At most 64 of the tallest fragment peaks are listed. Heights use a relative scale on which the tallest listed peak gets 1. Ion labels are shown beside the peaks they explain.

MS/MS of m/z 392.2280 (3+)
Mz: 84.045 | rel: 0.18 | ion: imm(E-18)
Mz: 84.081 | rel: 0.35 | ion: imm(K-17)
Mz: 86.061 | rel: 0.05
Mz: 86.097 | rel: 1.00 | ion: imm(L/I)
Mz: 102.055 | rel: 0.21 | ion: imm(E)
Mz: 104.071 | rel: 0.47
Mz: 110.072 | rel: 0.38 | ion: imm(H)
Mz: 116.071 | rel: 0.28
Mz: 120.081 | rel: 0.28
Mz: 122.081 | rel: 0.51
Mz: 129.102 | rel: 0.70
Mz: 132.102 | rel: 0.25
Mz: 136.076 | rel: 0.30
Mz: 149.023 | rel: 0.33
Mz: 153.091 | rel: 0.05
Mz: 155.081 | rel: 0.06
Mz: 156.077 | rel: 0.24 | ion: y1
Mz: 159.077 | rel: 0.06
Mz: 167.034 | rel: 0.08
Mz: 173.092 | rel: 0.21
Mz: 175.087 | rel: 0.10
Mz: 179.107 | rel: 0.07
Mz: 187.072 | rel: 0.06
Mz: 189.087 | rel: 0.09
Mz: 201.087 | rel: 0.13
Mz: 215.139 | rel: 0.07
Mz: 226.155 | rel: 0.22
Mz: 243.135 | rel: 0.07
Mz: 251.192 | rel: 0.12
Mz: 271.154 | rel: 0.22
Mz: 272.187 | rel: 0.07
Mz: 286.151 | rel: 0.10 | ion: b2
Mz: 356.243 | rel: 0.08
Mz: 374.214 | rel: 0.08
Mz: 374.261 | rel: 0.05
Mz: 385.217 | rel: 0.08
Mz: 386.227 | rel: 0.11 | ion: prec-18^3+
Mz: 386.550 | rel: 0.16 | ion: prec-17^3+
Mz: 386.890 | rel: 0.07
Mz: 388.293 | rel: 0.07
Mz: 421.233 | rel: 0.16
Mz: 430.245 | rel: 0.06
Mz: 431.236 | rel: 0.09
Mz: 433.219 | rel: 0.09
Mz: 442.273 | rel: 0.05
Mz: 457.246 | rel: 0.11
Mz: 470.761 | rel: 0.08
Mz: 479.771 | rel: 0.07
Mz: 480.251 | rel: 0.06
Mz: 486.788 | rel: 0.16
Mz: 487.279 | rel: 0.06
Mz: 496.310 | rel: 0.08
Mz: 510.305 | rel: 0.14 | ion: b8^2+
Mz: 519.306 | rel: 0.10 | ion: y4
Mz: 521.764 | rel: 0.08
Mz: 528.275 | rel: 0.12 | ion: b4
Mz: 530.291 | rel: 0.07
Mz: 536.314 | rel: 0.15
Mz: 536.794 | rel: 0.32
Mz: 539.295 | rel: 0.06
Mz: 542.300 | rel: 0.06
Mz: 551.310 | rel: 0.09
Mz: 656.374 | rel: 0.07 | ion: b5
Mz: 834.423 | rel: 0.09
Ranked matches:
* REIEKLLHH, probability 85%
* none of these, probability 15%
Modifications: none | Monoisotopic mass: 1173.6618 Da | Intensity explained: 30% | Bond coverage: 4 of 8 | Species: Homo sapiens | Order not shown by the fragments: R1-E2, I3-E4, L6-H8

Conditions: Sample: Homo sapiens. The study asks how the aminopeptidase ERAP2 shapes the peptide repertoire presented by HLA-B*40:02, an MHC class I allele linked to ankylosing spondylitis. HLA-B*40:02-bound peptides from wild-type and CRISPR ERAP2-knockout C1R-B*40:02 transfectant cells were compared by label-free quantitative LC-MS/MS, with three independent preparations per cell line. HLA class I peptides immunopurified from 1x10^9 cells with W6/32 antibody, eluted with 1% TFA, 5 kDa filtered; Reprosil C18-Aqua capillary column, 180 min 7-40% acetonitrile gradient, Q Exactive Plus data-dependent MS/MS. Experimental condition: strain: HMy2.C1R transfected with HLA-B*40:02; material: B lymphoblastoid cells; extract: HLA class I-bound peptides (W6/32 immunoaffinity, acid elution). No protease digestion was performed before the peptides were measured. Fragmentation used: HCD.